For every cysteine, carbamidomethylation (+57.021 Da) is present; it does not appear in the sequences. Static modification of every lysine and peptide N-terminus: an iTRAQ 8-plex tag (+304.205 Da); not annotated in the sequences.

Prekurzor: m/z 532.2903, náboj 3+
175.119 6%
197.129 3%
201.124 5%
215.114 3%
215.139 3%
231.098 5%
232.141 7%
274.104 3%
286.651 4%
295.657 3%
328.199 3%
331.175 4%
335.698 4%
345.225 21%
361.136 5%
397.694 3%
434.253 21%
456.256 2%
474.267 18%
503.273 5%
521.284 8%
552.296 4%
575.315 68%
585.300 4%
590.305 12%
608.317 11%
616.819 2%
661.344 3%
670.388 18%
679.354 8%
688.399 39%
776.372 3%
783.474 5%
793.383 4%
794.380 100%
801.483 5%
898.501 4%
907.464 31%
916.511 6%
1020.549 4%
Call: ESSADILTEIGR, probability 99%
Modified residues: only the fixed ones
Elemental formula: C60[13C]7H115N18[15N]O25
Monoisotopic mass: 1593.8517 Da
Mass error: -1.6 ppm
Cleavages seen: 11 of 11
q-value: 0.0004
Residues whose order the peaks leave open: none
Peak assignments: {"y1": 175.119, "y2": 232.141, "y3": 345.225, "y4": 474.267, "y5": 575.315, "y6": 688.399, "y7": 801.483, "y8": 916.511, "b1": 434.253, "b2": 521.284, "b3": 608.317, "b4": 679.354, "b5": 794.380, "b6": 907.464, "b7": 1020.549, "y2-NH3": 215.114, "y3-NH3": 328.199, "y4-H2O": 456.256, "y6-H2O": 670.388, "y6-H2O++": 335.698, "y7-H2O": 783.474, "y8-H2O": 898.501, "b2-H2O": 503.273, "b3-H2O": 590.305, "b4-H2O": 661.344, "b5-H2O": 776.372, "internal-LT-H2O": 197.129, "internal-LT": 215.139, "internal-TE": 231.098, "internal-SAD": 274.104, "internal-SSAD": 361.136}

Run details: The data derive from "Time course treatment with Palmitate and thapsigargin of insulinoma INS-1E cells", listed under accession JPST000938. The sample is from Rattus rattus. Sample details: material: INS-1E insulinoma cells; strain: INS-1E. Digestion protease: trypsin. Mass spectrometer LTQ Orbitrap Velos, fragmentation HCD.